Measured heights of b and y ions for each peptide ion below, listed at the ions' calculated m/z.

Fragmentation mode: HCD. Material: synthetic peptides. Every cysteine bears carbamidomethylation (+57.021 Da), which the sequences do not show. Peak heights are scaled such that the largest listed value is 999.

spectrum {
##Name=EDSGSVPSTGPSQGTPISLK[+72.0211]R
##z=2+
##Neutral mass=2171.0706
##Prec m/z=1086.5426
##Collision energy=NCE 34
Ion m/z	rel_int	label
1597.854	999	y15
785.488	549	y6
1312.722	424	y12
943.557	305	y8
175.119	266	y1
1255.700	221	y11
575.351	218	y4
799.431	175	y15^2
375.235	111	y2
1071.616	107	y9
1413.770	94	y13
1500.802	88	y14
488.319	87	y3
1158.648	76	y10
245.077	63	b2
886.536	63	y7
628.354	60	y11^2
476.162	45	b5
}

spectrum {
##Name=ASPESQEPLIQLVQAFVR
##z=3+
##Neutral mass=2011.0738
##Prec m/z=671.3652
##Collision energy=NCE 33
Ion m/z	rel_int	label
719.420	999	y6
832.504	899	y7
620.352	839	y5
960.562	779	y8
492.293	384	y4
421.256	291	y3
939.442	238	b9
175.119	223	y1
729.305	222	b7
1073.647	186	y9
1052.526	119	b10
159.076	116	b2
1283.783	108	y11
1180.584	71	b11
274.187	67	y2
826.358	57	b8
1412.826	53	y12
642.395	51	y11^2
}

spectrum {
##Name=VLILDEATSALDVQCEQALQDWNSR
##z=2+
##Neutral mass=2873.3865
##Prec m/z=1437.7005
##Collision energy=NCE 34
Ion m/z	rel_int	label
562.273	999	y4
677.300	731	y5
213.160	684	b2
805.359	628	y6
989.480	601	y8
1406.612	518	y11
918.443	492	y7
326.244	473	b3
1534.670	430	y12
1748.766	413	y14
175.119	392	y1
1861.850	372	y15
1633.739	371	y13
1246.581	272	y10
1117.538	238	y9
262.151	236	y2
376.194	228	y3
1932.887	194	y16
754.435	179	b7
439.328	112	b4
683.397	83	b6
554.355	82	b5
}

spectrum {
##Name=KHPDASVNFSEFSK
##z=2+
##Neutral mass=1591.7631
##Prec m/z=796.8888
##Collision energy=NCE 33
Ion m/z	rel_int	label
1327.616	999	y12
266.161	308	b2
1115.537	168	y10
723.836	158	b13^2
147.113	121	y1
858.399	121	y7
732.841	110	y13^2
234.145	94	y2
381.213	89	y3
744.356	72	y6
1044.500	70	y9
664.312	64	y12^2
1230.564	58	y11
597.288	47	y5
957.468	39	y8
1212.564	36	b11
510.256	28	y4
996.490	19	b9
735.378	16	b7
849.421	15	b8
1446.665	15	b13
}

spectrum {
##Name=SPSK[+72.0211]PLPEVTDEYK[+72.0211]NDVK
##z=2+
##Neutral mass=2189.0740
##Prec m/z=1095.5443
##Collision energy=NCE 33
Ion m/z	rel_int	label
1508.712	999	y12
1718.848	551	y14
472.240	382	b4
185.092	332	b2
147.113	291	y1
1282.616	268	y10
754.859	240	y12^2
675.367	221	y5
1183.548	190	y9
246.181	147	y2
838.430	132	y6
475.251	114	y4
}

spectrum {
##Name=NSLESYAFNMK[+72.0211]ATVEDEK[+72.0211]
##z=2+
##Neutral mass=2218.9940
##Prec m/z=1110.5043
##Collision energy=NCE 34
Ion m/z	rel_int	label
792.362	999	y6
315.166	955	b3
863.399	865	y7
1455.667	710	y11
592.246	692	y4
1063.515	672	y8
202.082	570	b2
1194.556	497	y9
1308.599	485	y10
444.209	379	b4
691.314	355	y5
1526.704	287	y12
}